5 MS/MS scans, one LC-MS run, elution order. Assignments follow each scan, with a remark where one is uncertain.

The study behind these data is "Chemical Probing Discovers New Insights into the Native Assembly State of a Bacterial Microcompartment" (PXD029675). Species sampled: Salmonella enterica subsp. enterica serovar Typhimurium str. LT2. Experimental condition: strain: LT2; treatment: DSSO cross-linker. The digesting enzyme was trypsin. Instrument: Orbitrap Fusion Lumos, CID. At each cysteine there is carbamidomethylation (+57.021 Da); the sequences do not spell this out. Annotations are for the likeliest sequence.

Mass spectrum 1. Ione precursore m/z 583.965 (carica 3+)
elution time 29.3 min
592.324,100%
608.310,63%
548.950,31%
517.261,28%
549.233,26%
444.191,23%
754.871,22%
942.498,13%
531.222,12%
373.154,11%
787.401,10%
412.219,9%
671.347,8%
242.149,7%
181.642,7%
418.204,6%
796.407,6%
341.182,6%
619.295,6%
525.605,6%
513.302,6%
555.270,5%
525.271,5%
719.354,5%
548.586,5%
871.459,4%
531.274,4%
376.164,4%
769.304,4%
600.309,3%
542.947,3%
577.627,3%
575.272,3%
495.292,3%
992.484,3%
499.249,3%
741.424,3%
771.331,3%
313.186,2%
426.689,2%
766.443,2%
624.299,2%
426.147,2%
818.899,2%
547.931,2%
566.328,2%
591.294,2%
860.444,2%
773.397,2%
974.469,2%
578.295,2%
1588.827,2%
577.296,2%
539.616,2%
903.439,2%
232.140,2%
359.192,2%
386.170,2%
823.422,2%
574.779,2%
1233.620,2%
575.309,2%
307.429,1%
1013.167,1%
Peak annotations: y10(2+) = 619.295, y12(2+) +SL = 719.354, y13(2+) +A = 754.871, y14(2+) +Q = 818.899, b2 +IQ = 242.149, b3 +A = 313.186, b5 +SL = 513.302, y5-18 = 671.347, b5-18 = 495.292
Peptide call: IQASLFTANDEEKQR
Confidence in the match: fair, 65%
Close rivals: none close

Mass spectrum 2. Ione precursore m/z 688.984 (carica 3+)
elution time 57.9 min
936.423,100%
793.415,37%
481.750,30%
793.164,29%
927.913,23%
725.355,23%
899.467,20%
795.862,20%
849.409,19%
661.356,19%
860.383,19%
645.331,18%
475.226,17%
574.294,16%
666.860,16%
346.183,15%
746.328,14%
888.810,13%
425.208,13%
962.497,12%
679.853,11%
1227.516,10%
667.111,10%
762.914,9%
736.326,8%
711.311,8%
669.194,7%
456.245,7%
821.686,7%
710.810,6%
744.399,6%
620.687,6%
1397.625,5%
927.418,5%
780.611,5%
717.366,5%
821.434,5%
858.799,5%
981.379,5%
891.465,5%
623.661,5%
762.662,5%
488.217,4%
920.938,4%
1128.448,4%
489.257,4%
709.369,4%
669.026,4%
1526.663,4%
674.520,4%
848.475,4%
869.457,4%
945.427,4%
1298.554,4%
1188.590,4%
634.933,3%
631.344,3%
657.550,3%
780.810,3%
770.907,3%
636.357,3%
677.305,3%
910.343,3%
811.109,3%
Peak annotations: -
Peptide call: no reliable match

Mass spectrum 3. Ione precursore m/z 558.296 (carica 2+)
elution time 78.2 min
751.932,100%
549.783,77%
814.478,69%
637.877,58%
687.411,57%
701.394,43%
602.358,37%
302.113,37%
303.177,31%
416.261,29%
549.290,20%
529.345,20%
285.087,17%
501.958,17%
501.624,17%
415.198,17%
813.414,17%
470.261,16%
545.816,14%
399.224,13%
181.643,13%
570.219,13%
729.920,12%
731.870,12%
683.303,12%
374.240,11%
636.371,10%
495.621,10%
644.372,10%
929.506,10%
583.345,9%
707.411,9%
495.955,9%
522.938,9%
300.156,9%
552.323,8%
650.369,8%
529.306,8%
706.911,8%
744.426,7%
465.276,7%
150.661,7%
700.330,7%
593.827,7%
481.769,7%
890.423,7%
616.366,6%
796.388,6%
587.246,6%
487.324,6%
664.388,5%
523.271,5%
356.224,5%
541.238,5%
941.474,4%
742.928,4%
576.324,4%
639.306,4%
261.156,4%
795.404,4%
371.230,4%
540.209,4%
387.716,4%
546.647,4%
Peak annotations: -
Peptide call: no reliable match

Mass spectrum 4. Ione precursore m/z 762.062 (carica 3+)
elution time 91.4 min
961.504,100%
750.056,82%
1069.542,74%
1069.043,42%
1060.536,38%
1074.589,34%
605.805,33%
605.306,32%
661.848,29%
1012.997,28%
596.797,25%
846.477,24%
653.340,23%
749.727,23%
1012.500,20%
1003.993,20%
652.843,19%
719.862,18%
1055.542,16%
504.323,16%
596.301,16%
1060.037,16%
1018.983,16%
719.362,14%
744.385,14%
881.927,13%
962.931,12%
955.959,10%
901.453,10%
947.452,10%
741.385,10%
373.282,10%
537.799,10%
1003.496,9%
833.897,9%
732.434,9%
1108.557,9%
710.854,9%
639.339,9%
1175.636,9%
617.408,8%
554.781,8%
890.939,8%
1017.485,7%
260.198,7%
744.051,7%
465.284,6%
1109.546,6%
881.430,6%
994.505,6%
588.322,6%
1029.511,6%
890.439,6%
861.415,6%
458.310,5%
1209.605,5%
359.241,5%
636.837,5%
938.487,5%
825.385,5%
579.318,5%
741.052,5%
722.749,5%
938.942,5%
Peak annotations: -
Peptide call: no reliable match

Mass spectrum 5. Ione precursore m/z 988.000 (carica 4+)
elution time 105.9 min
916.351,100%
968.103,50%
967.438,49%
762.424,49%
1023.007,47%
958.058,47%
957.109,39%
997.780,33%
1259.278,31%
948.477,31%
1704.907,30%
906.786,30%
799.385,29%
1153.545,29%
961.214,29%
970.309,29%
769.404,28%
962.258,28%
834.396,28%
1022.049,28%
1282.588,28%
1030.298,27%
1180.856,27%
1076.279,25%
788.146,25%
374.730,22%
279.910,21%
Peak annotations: -
Peptide call: none found